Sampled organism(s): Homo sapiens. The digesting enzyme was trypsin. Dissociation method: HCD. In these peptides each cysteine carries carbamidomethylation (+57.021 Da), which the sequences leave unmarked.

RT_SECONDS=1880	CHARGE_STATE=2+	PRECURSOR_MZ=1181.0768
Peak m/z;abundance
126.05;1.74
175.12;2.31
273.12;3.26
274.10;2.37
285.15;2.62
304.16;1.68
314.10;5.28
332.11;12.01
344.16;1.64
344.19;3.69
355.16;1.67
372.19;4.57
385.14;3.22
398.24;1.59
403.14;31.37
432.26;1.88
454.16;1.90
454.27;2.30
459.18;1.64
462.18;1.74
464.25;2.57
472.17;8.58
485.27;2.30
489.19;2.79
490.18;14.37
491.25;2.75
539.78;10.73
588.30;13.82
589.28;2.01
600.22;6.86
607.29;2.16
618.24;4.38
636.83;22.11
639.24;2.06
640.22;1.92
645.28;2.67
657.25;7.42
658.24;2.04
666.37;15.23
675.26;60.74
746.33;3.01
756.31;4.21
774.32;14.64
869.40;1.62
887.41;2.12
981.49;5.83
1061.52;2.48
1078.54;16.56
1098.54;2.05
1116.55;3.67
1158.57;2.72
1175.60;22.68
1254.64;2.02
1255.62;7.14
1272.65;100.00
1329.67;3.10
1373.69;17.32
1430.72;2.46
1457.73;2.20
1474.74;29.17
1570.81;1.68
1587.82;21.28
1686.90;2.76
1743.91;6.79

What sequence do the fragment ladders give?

Precursor m/z 1181.0768, charge 2+, neutral mass 2360.139 Da.

For the y series, read from the C-terminus and start from water plus a proton (19.018):
y1 175.12: +156.10 = R
y2 304.16: +129.04 = E
y3 432.26: +128.10 = K
y5 666.37: +234.11 = a gap (could be A + Y, or F + S, or H + P, in either order)
y? 981.49: +315.12 = a gap (could be E + W, in either order)
y? 1078.54: +97.05 = P
y? 1175.60: +97.06 = P
y? 1272.65: +97.05 = P
y? 1373.69: +101.04 = T
y? 1474.74: +101.05 = T
y? 1587.82: +113.08 = L/I
y? 1686.90: +99.08 = V
y? 1743.91: +57.01 = G
From: last y ion; to: whole peptide (MH+); difference: 617.24 = residues left unassigned

For the b series, read from the N-terminus and start from a proton (1.007):
b? 332.11: +331.10 = residues left unassigned
b? 403.14: +71.03 = A
b? 490.18: +87.04 = S
b? 618.24: +128.06 = Q
b? 675.26: +57.02 = G
b? 774.32: +99.06 = V
b? 887.41: +113.09 = L/I

Result: <gap 331.10>ASQGVLTTPPP<gap 315.12><gap 234.11>KER, incomplete where a mass is shown. L is written for L/I.

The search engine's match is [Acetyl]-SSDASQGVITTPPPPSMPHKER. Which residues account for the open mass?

[Acetyl]-SSD accounts for the 331.10 gap (calc. 331.102).
PSM accounts for the 315.12 gap (calc. 315.125).
PH accounts for the 234.11 gap (calc. 234.112).
Peptide mass: 2360.143 Da (calculated).

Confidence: 99%
Explained peaks:
175.12	y1
273.12	int. SQG
274.10	int. SDA
285.15	int. QGV
304.16	y2
314.10	b3-H2O
332.11	b3
344.16	int. ASQG
372.19	int. SQGV
385.14	b4-H2O
398.24	int. QGVI
403.14	b4
432.26	y3
462.18	a5
472.17	b5-H2O
490.18	b5
600.22	b6-H2O
607.29	int. PPPPSM
618.24	b6
636.83	y11(2+)
657.25	b7-H2O
658.24	b7-NH3
666.37	y5
675.26	b7
746.33	a8
756.31	b8-H2O
774.32	b8
869.40	b9-H2O
887.41	b9
981.49	y8
1061.52	y9-NH3
1078.54	y9
1116.55	y21(2+)
1158.57	y10-NH3
1175.60	y10
1254.64	y11-H2O
1255.62	y11-NH3
1272.65	y11
1373.69	y12
1457.73	y13-NH3
1474.74	y13
1570.81	y14-NH3
1587.82	y14
1686.90	y15
1743.91	y16